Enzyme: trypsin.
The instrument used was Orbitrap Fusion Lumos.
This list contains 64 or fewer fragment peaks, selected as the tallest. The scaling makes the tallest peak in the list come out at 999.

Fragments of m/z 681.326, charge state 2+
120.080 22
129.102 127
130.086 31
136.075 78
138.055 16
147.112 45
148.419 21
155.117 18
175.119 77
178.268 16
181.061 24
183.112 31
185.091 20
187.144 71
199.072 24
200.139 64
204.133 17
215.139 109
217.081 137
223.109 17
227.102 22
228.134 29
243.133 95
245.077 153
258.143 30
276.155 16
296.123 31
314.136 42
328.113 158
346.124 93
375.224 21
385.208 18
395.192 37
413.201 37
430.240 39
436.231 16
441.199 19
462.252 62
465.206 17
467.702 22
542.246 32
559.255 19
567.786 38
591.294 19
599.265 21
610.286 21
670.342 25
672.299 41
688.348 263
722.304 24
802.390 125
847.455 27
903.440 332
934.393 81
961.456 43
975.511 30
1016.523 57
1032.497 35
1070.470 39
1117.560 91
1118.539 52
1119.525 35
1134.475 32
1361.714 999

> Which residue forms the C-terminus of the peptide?
It is lysine (K).

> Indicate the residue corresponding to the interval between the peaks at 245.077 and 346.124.
The gap is 101.047, which matches threonine (T), residue mass 101.048.

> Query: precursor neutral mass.
It is 1360.637 Da, since (m/z − 1.00728) × 2 gives that value.

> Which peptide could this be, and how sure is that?
DETITNPESVEK (0.99)

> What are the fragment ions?
129.102: y1-H2O+, 130.086: y1-NH3+, 147.112: y1+, 217.081: a2+, 245.077: b2+, 258.143: y2-H2O+, 276.155: y2+, 296.123: internal-PES-H2O, 314.136: internal-PES, 328.113: b3-H2O+, 346.124: b3+, 375.224: y3+, 413.201: internal-PESV, 441.199: b4-H2O+, 462.252: y4+, 542.246: b5-H2O+, 591.294: y5+, 670.342: y6-H2O+, 688.348: y6+, 802.390: y7+, 903.440: y8+, 1016.523: y9+, 1117.560: y10+